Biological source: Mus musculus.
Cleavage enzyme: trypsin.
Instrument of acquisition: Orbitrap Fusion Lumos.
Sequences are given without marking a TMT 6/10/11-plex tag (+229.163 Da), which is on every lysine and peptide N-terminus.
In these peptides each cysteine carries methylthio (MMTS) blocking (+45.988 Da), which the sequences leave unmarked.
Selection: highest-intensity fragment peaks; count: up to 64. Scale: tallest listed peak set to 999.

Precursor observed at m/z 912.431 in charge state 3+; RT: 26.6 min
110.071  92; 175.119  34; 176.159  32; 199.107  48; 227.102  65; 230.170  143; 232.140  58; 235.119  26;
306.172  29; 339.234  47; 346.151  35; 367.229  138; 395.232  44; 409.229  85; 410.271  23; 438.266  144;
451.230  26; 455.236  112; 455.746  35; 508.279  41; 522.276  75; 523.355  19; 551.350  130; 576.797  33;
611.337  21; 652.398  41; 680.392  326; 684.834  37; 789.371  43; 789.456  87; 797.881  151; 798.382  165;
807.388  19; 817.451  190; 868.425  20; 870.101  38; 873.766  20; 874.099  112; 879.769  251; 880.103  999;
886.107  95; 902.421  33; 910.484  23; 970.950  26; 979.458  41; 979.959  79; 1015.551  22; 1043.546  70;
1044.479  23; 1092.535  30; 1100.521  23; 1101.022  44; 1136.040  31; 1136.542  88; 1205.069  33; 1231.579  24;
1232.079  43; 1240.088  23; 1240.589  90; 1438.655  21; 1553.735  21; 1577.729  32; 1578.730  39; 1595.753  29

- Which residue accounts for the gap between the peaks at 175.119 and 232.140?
  A residue mass of 57.021, that of glycine (G), matches the observed gap of 57.021.

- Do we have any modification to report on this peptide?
  Yes, namely phosphorylation on S20.

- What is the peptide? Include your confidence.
  HALEHPEPESEQNGLERPGS(+79.97)GR
How sure: 99%
Alternative assignments: none found

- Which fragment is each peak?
  * 175.119 = y1
* 232.140 = y2
* 367.229 = b1
* 438.266 = b2
* 551.350 = b3
* 680.392 = b4
* 817.451 = b5
* 409.229 = b5++
* 1043.546 = b7
* 522.276 = b7++
* 807.388 = b12++
* 455.236 = y5-H3PO4
* 611.337 = y6-H3PO4
* 306.172 = y6-H3PO4++
* 910.484 = y9-H3PO4
* 455.746 = y9-H3PO4++
* 576.797 = y11-H3PO4++
* 684.834 = y13-H3PO4++
* 797.881 = y15-H3PO4++
* 979.458 = y18-H3PO4++
* 1100.521 = y20-H3PO4++
* 1136.040 = y21-H3PO4++
* 1595.753 = b12-H2O
* 798.382 = b12-H2O++
* 339.234 = a1
* 410.271 = a2
* 523.355 = a3
* 652.398 = a4
* 789.456 = a5
* 1015.551 = a7
* 879.769 = precursor-H3PO4+++
* 199.107 = internal PE-CO
* 227.102 = internal PE
* 235.119 = internal HP
* 451.230 = internal ALEH
* 110.071 = immonium H
* 230.170 = intact tag
* 979.959 = y18-H3PO4++ M+1
* 1101.022 = y20-H3PO4++ M+1

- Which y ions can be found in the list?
  y1 and y2.

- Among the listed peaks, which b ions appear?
  b1, b2, b3, b4, b5, b7 and b12.